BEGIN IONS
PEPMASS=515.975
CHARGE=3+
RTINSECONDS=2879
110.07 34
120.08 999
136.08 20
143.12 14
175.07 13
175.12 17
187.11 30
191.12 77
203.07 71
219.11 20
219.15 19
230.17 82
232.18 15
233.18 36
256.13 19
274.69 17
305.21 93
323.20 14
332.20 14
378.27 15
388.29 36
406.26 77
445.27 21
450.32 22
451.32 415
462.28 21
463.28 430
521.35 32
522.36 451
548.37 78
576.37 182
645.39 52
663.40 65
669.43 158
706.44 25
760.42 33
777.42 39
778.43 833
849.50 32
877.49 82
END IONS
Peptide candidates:
1. [+304.2071]-TGISDVFAK[+304.2071], secure
Mods: a TMTpro tag on the N-terminus and a TMTpro tag on K9
Intensity explained: 89%
Backbone bonds with an ion: 8 of 8
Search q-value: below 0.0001
Organism: Homo sapiens
Precursor neutral mass: 1544.903 Da
Order not fixed by the main ion series: none
Labelled peaks: 120.08 -> F immonium; 175.07 -> internal SD-CO; 191.12 -> internal FA-CO; 203.07 -> internal SD; 219.11 -> internal FA; 305.21 -> intact tag; 378.27 -> a1; 406.26 -> b1; 445.27 -> b2-H2O; 451.32 -> y1; 463.28 -> b2; 522.36 -> y2; 548.37 -> a3; 576.37 -> b3; 645.39 -> b4-H2O; 663.40 -> b4; 669.43 -> y3; 760.42 -> b5-H2O; 778.43 -> b5; 849.50 -> a6; 877.49 -> b6

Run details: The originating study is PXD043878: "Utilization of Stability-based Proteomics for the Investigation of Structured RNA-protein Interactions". In terms of species, the sample is from Homo sapiens. Sample details: strain: LNCaP; material: nuclear lysate. Protease: trypsin. The instrument in this experiment was Orbitrap Exploris 480; ions were fragmented by HCD.